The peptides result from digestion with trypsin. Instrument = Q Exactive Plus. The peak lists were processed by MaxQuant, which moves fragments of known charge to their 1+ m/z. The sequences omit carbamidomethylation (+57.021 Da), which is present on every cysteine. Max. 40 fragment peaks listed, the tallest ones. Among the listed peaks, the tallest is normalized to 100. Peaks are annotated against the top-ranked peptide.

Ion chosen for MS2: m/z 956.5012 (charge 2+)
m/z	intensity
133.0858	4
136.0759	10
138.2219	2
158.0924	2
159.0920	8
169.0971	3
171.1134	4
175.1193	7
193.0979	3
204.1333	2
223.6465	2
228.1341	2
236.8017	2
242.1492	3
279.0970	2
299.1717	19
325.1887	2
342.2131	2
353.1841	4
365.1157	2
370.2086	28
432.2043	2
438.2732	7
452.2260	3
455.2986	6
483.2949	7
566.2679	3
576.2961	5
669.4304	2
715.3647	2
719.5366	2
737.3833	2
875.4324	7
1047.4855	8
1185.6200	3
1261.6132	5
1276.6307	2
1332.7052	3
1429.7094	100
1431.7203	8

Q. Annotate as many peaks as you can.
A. 175.12 is y1 | 576.30 is y4 | 875.43 is y7 | 1047.49 is y9 | 1261.61 is y11 | 1429.71 is y13 | 715.36 is y13²⁺ | 171.11 is b2 | 299.17 is b3 | 370.21 is b4 | 483.29 is b5 | 158.09 is y1-NH3 | 353.18 is b4-NH3 | 342.21 is a4 | 455.30 is a5 | 169.10 is internal PA | 242.15 is internal IQ

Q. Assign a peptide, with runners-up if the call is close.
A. GIQALPATLGDALDCLQR (99%)

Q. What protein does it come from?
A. Glutamine synthetase (CAZ10_27545, A0A1Y3L752), residues 383 to 400; number of other genes with the same peptide: 6.

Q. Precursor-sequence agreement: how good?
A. Against the calculated m/z of 956.5015, the error is -0.3 ppm.

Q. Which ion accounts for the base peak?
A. That's y13 at m/z 1429.7094, in other words the last 13 residues (PATLGDALDCLQR), charge 1+.

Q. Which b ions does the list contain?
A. b2, b3, b4 and b5.